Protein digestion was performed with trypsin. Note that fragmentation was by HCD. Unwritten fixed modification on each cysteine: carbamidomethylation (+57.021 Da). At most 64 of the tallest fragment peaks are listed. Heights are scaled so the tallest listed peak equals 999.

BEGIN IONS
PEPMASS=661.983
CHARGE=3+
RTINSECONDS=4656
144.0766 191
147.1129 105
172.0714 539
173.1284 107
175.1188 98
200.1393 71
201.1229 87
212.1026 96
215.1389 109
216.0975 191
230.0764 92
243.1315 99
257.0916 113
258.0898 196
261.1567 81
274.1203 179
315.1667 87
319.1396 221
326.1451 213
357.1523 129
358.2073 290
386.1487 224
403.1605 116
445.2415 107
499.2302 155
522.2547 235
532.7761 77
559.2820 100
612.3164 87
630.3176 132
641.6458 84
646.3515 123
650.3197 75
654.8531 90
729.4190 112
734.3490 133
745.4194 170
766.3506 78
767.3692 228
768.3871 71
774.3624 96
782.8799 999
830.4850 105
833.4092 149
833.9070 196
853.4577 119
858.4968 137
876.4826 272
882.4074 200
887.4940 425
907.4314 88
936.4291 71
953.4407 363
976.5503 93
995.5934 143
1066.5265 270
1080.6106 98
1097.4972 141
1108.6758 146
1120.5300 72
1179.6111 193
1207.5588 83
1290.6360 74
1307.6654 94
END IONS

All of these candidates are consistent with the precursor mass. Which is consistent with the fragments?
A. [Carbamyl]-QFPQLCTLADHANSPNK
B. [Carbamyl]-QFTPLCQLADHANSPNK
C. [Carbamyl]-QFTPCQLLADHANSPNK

The answer is [Carbamyl]-QFTPCQLLADHANSPNK, option C. Matches among the b and y ions: 13 for A, 15 for B and 17 for C.

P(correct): 0.99
Matched peaks:
y1 +K	147.1129
y2 +N	261.1567
y3 +P	358.2073
y4 +S	445.2415
y5 +N	559.2820
y6 +A	630.3176
y7 +H	767.3692
y8 +D	882.4074
y9 +A	953.4407
y10 +L	1066.5265
y11 +L	1179.6111
y12 +Q	1307.6654
y13^2 +C	734.3490
y14^2 +P	782.8799
y14^3	522.2547
y15^2 +T	833.4092
b1 +[Carbamyl]-Q	172.0714
b2 +F	319.1396
y6-H2O	612.3164
y9-NH3	936.4291
y12-NH3	1290.6360
y14-NH3^2	774.3624
b3-NH3	403.1605
b4-H2O	499.2302
a1	144.0766
internal-PN	212.1026
internal-PC	258.0898
internal-PCQ	386.1487
y15^2 M+1	833.9070